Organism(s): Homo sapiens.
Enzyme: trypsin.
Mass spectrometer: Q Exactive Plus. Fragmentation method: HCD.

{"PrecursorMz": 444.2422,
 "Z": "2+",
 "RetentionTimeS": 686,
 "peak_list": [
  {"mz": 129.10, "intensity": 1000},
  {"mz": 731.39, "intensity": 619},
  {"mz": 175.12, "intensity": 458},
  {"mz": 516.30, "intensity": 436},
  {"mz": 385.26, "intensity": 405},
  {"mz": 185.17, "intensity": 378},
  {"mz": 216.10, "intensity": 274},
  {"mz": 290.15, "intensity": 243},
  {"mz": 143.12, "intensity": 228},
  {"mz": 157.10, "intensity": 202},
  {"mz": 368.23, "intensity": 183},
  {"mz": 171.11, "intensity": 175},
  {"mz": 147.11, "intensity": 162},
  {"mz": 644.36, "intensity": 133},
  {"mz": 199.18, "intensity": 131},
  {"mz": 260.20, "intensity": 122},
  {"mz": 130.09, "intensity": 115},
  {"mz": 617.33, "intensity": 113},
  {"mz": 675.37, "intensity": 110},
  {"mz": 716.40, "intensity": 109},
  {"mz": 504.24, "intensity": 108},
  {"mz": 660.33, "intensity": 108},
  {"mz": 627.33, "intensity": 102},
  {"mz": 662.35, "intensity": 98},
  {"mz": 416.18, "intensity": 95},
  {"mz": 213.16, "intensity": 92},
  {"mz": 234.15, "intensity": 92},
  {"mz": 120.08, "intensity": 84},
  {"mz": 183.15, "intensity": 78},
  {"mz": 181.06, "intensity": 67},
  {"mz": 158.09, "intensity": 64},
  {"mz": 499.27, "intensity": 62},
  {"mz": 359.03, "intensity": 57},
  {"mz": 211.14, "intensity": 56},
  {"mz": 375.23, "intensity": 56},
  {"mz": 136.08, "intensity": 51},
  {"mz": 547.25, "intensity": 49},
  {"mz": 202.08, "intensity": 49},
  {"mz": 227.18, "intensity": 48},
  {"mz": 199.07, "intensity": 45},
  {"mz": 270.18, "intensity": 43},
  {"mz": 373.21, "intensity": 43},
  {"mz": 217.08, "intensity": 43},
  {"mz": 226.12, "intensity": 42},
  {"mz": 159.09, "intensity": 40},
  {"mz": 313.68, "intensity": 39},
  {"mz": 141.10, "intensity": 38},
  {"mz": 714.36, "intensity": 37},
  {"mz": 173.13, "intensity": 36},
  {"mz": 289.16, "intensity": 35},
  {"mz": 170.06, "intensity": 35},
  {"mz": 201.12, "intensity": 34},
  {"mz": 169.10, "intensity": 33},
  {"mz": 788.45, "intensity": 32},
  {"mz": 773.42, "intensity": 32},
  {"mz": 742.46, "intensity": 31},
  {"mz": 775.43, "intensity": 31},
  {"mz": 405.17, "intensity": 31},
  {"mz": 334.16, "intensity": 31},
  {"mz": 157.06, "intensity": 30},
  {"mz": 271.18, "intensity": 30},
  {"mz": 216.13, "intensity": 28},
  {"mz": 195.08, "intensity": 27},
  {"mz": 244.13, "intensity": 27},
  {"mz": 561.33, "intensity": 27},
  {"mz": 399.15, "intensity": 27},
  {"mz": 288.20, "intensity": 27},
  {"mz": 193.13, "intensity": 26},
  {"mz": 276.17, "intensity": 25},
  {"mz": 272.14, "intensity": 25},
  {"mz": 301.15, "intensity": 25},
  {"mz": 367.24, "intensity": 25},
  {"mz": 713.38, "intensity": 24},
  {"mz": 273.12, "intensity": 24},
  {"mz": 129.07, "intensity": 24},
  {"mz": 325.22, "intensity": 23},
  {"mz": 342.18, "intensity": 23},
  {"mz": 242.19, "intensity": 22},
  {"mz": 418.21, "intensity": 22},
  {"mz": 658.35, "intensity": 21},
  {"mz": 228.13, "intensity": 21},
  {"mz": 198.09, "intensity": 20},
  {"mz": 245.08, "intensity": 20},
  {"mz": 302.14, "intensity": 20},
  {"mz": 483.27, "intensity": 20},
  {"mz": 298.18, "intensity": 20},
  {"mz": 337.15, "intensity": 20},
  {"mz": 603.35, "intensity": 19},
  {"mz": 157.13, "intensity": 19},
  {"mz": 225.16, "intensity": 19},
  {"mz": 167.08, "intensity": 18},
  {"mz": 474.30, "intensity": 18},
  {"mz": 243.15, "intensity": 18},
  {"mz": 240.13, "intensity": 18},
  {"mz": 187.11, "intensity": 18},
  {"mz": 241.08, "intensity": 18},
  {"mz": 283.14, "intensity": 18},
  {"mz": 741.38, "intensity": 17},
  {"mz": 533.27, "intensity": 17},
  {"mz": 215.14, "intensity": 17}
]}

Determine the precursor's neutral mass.
886.470 Da, i.e. (m/z − 1.00728) × 2.

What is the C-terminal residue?
R, arginine.

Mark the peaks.
175.12 -> y1 +R | 288.20 -> y2 +L | 385.26 -> y3 +P | 516.30 -> y4 +M | 644.36 -> y5 +Q | 731.39 -> y6 +S | 157.10 -> b2 +GV | 244.13 -> b3 +S | 158.09 -> y1-NH3 | 271.18 -> y2-NH3 | 367.24 -> y3-H2O | 368.23 -> y3-NH3 | 499.27 -> y4-NH3 | 627.33 -> y5-NH3 | 714.36 -> y6-NH3 | 226.12 -> b3-H2O | 129.10 -> a2 | 216.13 -> a3 | 169.10 -> int(VS-H2O) | 183.15 -> int(PL-CO) | 187.11 -> int(VS) | 198.09 -> int(SQ-H2O) | 211.14 -> int(PL) | 216.10 -> int(SQ) | 342.18 -> int(MPL)

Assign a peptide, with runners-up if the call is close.
GVSQMPLR (high)

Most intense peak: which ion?
mz=129.10; ion=a2; description=the first 2 residues (GV), charge 1+, minus CO

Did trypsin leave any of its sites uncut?
No site was missed.

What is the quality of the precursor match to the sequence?
m/z (calc) = 444.2420; error = +0.4 ppm.